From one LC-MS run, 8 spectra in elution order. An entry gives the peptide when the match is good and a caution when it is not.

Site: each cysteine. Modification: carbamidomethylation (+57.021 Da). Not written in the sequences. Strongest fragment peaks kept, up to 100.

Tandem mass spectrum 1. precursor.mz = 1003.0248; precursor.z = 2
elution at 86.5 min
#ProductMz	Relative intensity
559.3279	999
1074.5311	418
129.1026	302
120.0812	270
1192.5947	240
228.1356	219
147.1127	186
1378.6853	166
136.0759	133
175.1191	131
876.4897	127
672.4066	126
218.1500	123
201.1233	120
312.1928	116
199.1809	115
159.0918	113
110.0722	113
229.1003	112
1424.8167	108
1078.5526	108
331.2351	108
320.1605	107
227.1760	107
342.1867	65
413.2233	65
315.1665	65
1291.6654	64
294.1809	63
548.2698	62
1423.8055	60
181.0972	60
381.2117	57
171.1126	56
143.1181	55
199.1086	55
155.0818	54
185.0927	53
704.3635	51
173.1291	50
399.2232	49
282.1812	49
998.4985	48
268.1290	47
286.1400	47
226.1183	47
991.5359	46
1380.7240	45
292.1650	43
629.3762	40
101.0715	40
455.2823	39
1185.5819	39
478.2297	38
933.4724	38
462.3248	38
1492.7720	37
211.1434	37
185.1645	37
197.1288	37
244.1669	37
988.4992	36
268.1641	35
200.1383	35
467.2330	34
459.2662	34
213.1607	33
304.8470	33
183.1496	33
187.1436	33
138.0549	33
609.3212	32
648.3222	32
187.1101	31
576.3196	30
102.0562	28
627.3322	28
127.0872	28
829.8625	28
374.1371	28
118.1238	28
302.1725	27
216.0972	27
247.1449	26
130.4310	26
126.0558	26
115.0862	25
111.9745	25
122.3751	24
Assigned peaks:
- y1, 147.1127
- y2, 218.1500
- y3, 331.2351
- y5, 559.3279
- y6, 672.4066
- y8, 876.4897
- y9, 991.5359
- y10, 1078.5526
- y11, 1192.5947
- y12, 1291.6654
- y13, 1378.6853
- b2, 228.1356
- b3, 315.1665
- b12, 1185.5819
- y1-H2O, 129.1026
- y2-NH3, 201.1233
- b6-NH3, 609.3212
- a2, 200.1383
- internal PT-CO, 171.1126
- internal PT-H2O, 181.0972
- internal IP-CO, 183.1496
- internal SP, 185.0927
- internal PT, 199.1086
- internal IP, 211.1434
- internal PM, 229.1003
- internal SPT-H2O, 268.1290
- internal SPT, 286.1400
- internal PTL-H2O, 294.1809
- internal TLS, 302.1725
- internal PTL, 312.1928
- internal IPM, 342.1867
- internal SPTL, 399.2232
- internal PMLA, 413.2233
- immonium F, 120.0812
ID: LNSPTLSVNSDGFIPMLAK with an M+1 precursor - probable, 85% or LN(+0.98)SPTLSVNSDGFIPMLAK - unlikely, 5%
The 1 Da shift has two readings: isotope or deamidation.

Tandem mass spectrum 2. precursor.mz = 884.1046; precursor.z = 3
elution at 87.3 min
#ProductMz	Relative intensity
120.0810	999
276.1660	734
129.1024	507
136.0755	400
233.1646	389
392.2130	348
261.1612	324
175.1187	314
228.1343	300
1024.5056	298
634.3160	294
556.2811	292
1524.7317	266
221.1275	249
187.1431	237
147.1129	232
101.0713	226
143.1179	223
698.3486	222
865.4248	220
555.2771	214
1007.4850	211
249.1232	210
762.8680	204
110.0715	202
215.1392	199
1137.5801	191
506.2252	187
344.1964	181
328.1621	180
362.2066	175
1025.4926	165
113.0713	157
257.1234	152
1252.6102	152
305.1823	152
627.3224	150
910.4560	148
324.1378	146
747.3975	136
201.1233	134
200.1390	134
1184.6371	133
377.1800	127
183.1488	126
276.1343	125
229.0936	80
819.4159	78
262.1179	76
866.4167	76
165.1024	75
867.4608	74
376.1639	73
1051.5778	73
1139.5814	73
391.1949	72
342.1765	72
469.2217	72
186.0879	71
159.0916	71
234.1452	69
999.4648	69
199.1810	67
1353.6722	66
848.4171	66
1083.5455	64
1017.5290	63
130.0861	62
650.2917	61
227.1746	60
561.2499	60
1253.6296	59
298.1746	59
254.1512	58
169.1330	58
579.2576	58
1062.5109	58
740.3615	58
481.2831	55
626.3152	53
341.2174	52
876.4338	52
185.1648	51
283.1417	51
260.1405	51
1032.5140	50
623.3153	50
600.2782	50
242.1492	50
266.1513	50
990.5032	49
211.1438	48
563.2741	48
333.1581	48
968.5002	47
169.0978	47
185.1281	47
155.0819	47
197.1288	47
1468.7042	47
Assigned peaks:
- y1, 175.1187
- y2, 276.1660
- y3, 391.1949
- y4, 506.2252
- y5, 634.3160
- y6, 747.3975
- y7, 910.4560
- y8, 1024.5056
- y9, 1137.5801
- y10, 1252.6102
- y11, 1353.6722
- y13, 1524.7317
- y13^2+, 762.8680
- y14^2+, 819.4159
- y15^2+, 876.4338
- b2, 261.1612
- b3, 362.2066
- y8-NH3, 1007.4850
- y18-NH3^2+, 1062.5109
- b3-H2O, 344.1964
- a2, 233.1646
- internal NL-CO, 200.1390
- internal FT-CO, 221.1275
- internal NL, 228.1343
- internal NN, 229.0936
- internal FT, 249.1232
- internal FN, 262.1179
- internal FQ, 276.1343
- internal NNL, 342.1765
- internal FNN, 376.1639
- internal TFQ, 377.1800
- immonium Q, 101.0713
- immonium F, 120.0810
- immonium Y, 136.0755
ID: LFTFQFNNLGNTDINYIKDDTR with an M+1 precursor - probable, 90%

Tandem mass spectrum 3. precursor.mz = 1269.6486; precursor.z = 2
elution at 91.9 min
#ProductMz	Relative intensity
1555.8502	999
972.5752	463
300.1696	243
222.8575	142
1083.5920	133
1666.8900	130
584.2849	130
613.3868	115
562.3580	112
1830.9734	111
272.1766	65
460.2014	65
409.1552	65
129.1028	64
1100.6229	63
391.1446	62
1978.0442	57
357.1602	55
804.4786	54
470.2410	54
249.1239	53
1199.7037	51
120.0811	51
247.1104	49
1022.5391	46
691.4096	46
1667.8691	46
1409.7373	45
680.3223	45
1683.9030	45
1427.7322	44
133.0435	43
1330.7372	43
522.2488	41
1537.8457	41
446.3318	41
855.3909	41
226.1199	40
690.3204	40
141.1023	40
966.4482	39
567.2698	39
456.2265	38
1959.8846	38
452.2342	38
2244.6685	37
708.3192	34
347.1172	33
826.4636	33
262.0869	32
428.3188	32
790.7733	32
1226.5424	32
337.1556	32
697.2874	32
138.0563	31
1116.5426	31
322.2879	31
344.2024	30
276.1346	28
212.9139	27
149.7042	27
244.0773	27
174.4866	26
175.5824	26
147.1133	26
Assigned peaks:
- y1, 147.1133
- y5, 562.3580
- y6, 691.4096
- y7, 804.4786
- y9, 972.5752
- y10, 1100.6229
- y11, 1199.7037
- y12, 1330.7372
- y14, 1555.8502
- y15, 1683.9030
- y16, 1830.9734
- y17, 1978.0442
- b2, 300.1696
- b3, 460.2014
- b5, 708.3192
- b6, 855.3909
- y1-H2O, 129.1028
- y10-NH3, 1083.5920
- y14-H2O, 1537.8457
- y15-NH3, 1666.8900
- b5-H2O, 690.3204
- b16-NH3, 1959.8846
- a2, 272.1766
- a5, 680.3223
- internal QP, 226.1199
- internal CT-H2O, 244.0773
- internal TF, 249.1239
- internal CT, 262.0869
- internal FQ, 276.1346
- internal WC, 347.1172
- internal PQM, 357.1602
- internal CTF-H2O, 391.1446
- internal CTF, 409.1552
- internal PQMV, 456.2265
- internal PQMVQ, 584.2849
- immonium F, 120.0811
- immonium C(cam), 133.0435
ID: LWCTFFQPQMVQPALESSLKK - confident, 99%

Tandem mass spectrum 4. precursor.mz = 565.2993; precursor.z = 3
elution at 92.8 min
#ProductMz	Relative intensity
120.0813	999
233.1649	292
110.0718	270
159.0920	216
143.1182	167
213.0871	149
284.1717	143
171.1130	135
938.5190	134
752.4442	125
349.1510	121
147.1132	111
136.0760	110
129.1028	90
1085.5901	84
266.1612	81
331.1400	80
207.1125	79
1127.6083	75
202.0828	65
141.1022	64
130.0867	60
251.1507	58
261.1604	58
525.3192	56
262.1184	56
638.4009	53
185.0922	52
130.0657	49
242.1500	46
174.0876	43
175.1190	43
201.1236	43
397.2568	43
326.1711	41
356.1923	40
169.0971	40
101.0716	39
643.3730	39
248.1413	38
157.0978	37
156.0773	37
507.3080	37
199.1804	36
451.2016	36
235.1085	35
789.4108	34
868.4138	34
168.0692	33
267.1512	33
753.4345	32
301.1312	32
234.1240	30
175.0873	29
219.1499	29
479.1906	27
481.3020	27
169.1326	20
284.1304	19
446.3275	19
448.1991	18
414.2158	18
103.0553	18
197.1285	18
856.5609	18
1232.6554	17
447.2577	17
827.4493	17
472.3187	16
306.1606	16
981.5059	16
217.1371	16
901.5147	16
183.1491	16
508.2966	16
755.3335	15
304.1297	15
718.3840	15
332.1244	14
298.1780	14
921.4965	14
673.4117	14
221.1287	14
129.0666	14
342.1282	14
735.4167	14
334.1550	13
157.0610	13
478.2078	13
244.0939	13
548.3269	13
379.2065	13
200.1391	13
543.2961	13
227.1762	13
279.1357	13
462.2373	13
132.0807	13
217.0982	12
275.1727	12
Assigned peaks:
- y1, 147.1132
- y2, 284.1717
- y3, 397.2568
- y4, 525.3192
- y5, 638.4009
- y6, 752.4442
- y7, 938.5190
- y8, 1085.5901
- y8^2+, 543.2961
- y9, 1232.6554
- b2, 261.1604
- b4, 462.2373
- y1-H2O, 129.1028
- y1-NH3, 130.0867
- y2-H2O, 266.1612
- y4-H2O, 507.3080
- y4-NH3, 508.2966
- y6-NH3, 735.4167
- y7-NH3, 921.4965
- a2, 233.1649
- internal NS-CO, 174.0876
- internal NS, 202.0828
- internal SF-CO, 207.1125
- internal SF-H2O, 217.0982
- internal FN-CO, 234.1240
- internal SF, 235.1085
- internal IQ, 242.1500
- internal IH, 251.1507
- internal FN, 262.1184
- internal WN, 301.1312
- internal FW-CO, 306.1606
- internal FNS-H2O, 331.1400
- internal FW, 334.1550
- internal FNS, 349.1510
- internal NIQ, 356.1923
- internal QIH, 379.2065
- internal WNI, 414.2158
- internal FWN, 448.1991
- immonium Q, 101.0716
- immonium H, 110.0718
- immonium F, 120.0813
- immonium W, 159.0920
ID: LFNSFFWNIQIHK - confident, 99%

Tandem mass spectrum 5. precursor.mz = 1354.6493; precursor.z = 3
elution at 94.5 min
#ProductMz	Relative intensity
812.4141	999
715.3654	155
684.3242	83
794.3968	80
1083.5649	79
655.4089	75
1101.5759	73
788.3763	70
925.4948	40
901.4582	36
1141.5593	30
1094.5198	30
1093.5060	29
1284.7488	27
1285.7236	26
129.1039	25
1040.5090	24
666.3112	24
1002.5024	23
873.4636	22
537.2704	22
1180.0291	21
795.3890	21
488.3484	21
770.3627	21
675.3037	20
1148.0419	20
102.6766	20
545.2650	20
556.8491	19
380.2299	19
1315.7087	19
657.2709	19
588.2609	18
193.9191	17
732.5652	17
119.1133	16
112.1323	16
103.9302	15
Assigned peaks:
- y7, 715.3654
- y8, 812.4141
- y9, 925.4948
- y10, 1040.5090
- y11, 1141.5593
- b6, 588.2609
- b8, 788.3763
- b9, 901.4582
- b10, 1002.5024
- b11, 1101.5759
- b13, 1315.7087
- y8-H2O, 794.3968
- y8-NH3, 795.3890
- b8-H2O, 770.3627
- b11-H2O, 1083.5649
- a9, 873.4636
ID: AASKDDSIITVLTGNGDYYSSGNDLTNFTDIPPGGVEEK with an M+1 precursor - likely, 80% or AASKDDSIITVLTGN(+0.98)GDYYSSGNDLTNFTDIPPGGVEEK - unlikely, 5%

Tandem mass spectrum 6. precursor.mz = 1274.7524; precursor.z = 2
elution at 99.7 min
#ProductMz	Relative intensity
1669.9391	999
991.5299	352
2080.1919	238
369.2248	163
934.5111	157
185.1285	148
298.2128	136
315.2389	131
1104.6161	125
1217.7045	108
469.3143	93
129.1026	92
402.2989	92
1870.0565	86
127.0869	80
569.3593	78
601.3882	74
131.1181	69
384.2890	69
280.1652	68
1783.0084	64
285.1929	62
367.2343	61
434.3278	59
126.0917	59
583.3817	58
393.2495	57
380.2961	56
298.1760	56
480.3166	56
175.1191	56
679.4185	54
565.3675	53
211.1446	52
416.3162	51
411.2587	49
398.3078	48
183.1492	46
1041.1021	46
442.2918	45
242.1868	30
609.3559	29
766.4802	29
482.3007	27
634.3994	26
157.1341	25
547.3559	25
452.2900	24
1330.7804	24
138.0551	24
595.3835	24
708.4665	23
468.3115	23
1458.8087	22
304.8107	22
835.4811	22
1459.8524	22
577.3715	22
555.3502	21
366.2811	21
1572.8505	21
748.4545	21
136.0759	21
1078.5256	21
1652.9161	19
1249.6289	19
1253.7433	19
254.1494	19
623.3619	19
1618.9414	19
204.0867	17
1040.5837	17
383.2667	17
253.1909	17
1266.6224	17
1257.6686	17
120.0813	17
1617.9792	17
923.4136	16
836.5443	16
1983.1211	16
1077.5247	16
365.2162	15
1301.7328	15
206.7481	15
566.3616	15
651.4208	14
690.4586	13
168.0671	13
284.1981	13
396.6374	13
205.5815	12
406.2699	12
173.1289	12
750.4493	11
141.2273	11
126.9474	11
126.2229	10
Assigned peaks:
- y1, 175.1191
- y3, 369.2248
- y4, 482.3007
- y9, 934.5111
- y10, 991.5299
- y11, 1104.6161
- y12, 1217.7045
- y12^2+, 609.3559
- y13, 1330.7804
- y16, 1669.9391
- y16^2+, 835.4811
- y17, 1783.0084
- y18, 1870.0565
- y19, 1983.1211
- y20, 2080.1919
- y20^2+, 1040.5837
- b2, 185.1285
- b3, 298.2128
- b4, 469.3143
- b5, 566.3616
- b7, 766.4802
- y16-NH3, 1652.9161
- b4-NH3, 452.2900
- a2, 157.1341
- internal PL-CO, 183.1492
- internal PL, 211.1446
- internal PLS-H2O, 280.1652
- internal LLG, 284.1981
- internal LK(+43.01), 285.1929
- internal PLS, 298.1760
- internal PLSI, 411.2587
- internal PNQLLL, 679.4185
ID: ALLK(+43.01)PLSIPNQLLLGPGPSNLPPR - confident, 98%

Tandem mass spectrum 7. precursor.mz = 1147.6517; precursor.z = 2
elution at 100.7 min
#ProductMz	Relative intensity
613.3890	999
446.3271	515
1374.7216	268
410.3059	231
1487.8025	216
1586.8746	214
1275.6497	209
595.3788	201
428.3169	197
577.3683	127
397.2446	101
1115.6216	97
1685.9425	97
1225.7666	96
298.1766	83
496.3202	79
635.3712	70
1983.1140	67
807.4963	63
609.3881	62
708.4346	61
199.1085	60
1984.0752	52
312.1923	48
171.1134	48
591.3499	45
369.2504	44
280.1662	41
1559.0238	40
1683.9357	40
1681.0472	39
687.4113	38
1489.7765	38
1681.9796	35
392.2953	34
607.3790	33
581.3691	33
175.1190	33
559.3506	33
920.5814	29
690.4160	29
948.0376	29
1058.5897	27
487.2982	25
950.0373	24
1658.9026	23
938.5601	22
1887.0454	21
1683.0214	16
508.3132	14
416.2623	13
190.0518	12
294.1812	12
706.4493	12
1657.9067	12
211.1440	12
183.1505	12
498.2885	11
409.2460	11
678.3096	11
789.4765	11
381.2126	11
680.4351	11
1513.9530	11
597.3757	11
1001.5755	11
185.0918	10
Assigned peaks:
- y1, 175.1190
- y3, 416.2623
- y4, 487.2982
- y6, 687.4113
- y9, 1001.5755
- y10, 1058.5897
- y11, 1115.6216
- y12, 1275.6497
- y13, 1374.7216
- y14, 1487.8025
- y15, 1586.8746
- y16, 1685.9425
- y19, 1983.1140
- b2, 199.1085
- b3, 312.1923
- b4, 409.2460
- b7, 708.4346
- b8, 807.4963
- b9, 920.5814
- b3-H2O, 294.1812
- b6-H2O, 591.3499
- b7-H2O, 690.4160
- b8-H2O, 789.4765
- a2, 171.1134
- a7, 680.4351
- internal LPS-H2O, 280.1662
- internal LPS, 298.1766
- internal PSLV, 397.2446
- internal PLPSL, 508.3132
- internal PLPSLV, 607.3790
ID: TPLPSLVVIVCGGSNISLAQLR - confident, 99%

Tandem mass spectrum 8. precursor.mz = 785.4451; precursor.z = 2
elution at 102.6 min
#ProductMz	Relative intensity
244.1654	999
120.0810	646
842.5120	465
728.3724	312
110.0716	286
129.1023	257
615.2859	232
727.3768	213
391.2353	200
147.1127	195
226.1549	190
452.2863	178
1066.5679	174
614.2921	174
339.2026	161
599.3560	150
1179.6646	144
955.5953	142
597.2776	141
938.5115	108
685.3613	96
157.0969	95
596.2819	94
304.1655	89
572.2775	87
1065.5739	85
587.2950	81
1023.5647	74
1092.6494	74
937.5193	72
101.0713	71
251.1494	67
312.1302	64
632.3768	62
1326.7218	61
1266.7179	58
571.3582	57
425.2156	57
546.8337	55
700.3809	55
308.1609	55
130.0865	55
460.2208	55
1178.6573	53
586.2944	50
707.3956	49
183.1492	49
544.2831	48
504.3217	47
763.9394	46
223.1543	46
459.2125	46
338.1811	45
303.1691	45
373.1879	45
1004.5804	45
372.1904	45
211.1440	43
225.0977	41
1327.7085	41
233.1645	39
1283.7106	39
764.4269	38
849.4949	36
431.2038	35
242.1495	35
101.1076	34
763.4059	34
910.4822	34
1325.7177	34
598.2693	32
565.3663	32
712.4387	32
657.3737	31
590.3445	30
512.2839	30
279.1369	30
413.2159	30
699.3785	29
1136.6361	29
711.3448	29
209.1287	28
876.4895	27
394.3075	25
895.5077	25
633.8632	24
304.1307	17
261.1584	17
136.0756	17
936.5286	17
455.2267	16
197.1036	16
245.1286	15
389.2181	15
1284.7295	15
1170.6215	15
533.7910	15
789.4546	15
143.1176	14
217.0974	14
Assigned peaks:
- y1, 147.1127
- y2, 244.1654
- y3, 391.2353
- y4, 504.3217
- y5, 632.3768
- y7, 842.5120
- y8, 955.5953
- y9, 1092.6494
- y9^2+, 546.8337
- y10^2+, 590.3445
- y11, 1266.7179
- y11^2+, 633.8632
- y12^2+, 707.3956
- b1, 157.0969
- b2, 304.1655
- b5, 615.2859
- b6, 728.3724
- b7^2+, 413.2159
- b8, 938.5115
- b9, 1066.5679
- b9^2+, 533.7910
- b11, 1326.7218
- y1-NH3, 130.0865
- y2-H2O, 226.1549
- b3-H2O, 373.1879
- b4-H2O, 460.2208
- b5-H2O, 597.2776
- a1, 129.1023
- a5, 587.2950
- a6, 700.3809
- internal LP-CO, 183.1492
- internal SH-CO, 197.1036
- internal LP, 211.1440
- internal HL-CO, 223.1543
- internal SH, 225.0977
- internal LF-CO, 233.1645
- internal IQ, 242.1495
- internal FP, 245.1286
- internal HL, 251.1494
- internal LF, 261.1584
- internal SSH, 312.1302
- internal SHL, 338.1811
- internal PIQ, 339.2026
- internal QLF, 389.2181
- internal SSHL, 425.2156
- internal LPIQ, 452.2863
- internal PIQLF, 599.3560
- immonium Q, 101.0713
- immonium K, 101.1076
- immonium H, 110.0716
- immonium F, 120.0810
ID: (+43.01)-LFSSHLPIQLFPK - confident, 99%

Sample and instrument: Sample species: Homo sapiens. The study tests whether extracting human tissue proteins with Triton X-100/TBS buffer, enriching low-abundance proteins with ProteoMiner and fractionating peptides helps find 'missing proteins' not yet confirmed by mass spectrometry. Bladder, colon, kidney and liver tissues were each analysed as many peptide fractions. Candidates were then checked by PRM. Sample conditions: material: liver tissue; method: LC-MS/MS, Q Exactive HF. Cleavage enzyme: trypsin. Frag. method: HCD.